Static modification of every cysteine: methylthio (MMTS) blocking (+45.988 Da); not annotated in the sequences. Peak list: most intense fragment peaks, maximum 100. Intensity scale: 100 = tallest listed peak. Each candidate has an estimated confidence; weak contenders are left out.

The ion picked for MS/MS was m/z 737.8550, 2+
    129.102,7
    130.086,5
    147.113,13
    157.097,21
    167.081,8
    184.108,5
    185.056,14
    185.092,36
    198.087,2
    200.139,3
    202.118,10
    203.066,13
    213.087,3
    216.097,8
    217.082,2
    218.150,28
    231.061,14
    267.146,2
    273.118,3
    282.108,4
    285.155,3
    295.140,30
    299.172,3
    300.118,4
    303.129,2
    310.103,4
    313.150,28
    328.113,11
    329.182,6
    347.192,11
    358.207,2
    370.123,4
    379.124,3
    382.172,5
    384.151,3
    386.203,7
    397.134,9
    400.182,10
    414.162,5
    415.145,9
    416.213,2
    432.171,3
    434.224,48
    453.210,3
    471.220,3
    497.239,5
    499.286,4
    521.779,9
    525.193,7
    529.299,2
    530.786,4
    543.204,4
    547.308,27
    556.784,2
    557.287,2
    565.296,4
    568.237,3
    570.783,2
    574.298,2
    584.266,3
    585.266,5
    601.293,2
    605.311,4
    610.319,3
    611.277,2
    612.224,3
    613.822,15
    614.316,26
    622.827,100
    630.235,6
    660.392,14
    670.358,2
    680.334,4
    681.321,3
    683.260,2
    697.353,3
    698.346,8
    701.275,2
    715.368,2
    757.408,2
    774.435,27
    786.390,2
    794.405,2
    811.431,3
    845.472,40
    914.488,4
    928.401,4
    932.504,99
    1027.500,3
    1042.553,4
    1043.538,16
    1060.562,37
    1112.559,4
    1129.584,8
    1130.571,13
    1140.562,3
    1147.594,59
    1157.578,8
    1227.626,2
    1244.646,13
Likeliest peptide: DDPSQSANLLSEAK
Reliability: confident, 99%
Modifications: none | Molecular formula: C60H99N17O26 | Monoisotopic mass: 1473.6947 Da | Precursor mass error: +0.5 ppm | Cleavages seen: 13 of 13 | Order taken from the database: none
Peaks accounted for: 129.102 is y1-H2O, 130.086 is y1-NH3, 147.113 is y1, 157.097 is internal-PS-CO, 167.081 is internal-PS-H2O, 185.092 is internal-PS, 198.087 is internal-SQ-H2O, 200.139 is y2-H2O, 203.066 is a2, 213.087 is internal-DP, 216.097 is internal-SQ, 217.082 is internal-SE, 218.150 is y2, 231.061 is b2, 273.118 is internal-SAN, 295.140 is internal-PSQ-H2O, 299.172 is internal-ANL, 300.118 is a3, 303.129 is internal-SQS, 310.103 is b3-H2O, 313.150 is internal-PSQ, 328.113 is b3, 329.182 is y3-H2O, 347.192 is y3, 386.203 is internal-SANL, 397.134 is b4-H2O, 400.182 is internal-PSQS, 415.145 is b4, 416.213 is y4-H2O, 434.224 is y4, 471.220 is internal-PSQSA, 521.779 is y10-H2O^2+, 525.193 is b5-H2O, 529.299 is y5-H2O, 530.786 is y10^2+, 543.204 is b5, 547.308 is y5, 565.296 is y11-H2O^2+, 574.298 is y11^2+, 585.266 is internal-PSQSAN, 612.224 is b6-H2O, 613.822 is y12-H2O^2+, 614.316 is y12-NH3^2+, 622.827 is y12^2+, 630.235 is b6, 660.392 is y6, 680.334 is y13^2+, 683.260 is b7-H2O, 701.275 is b7, 757.408 is y7-NH3, 774.435 is y7, 845.472 is y8, 914.488 is y9-H2O, 928.401 is b9, 932.504 is y9, 1042.553 is y10-H2O, 1043.538 is y10-NH3, 1060.562 is y10, 1129.584 is y11-H2O, 1130.571 is y11-NH3, 1147.594 is y11, 1227.626 is y12-NH3, 1244.646 is y12

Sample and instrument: Proteins were subjected to digestion with trypsin. The fragmentation method was HCD.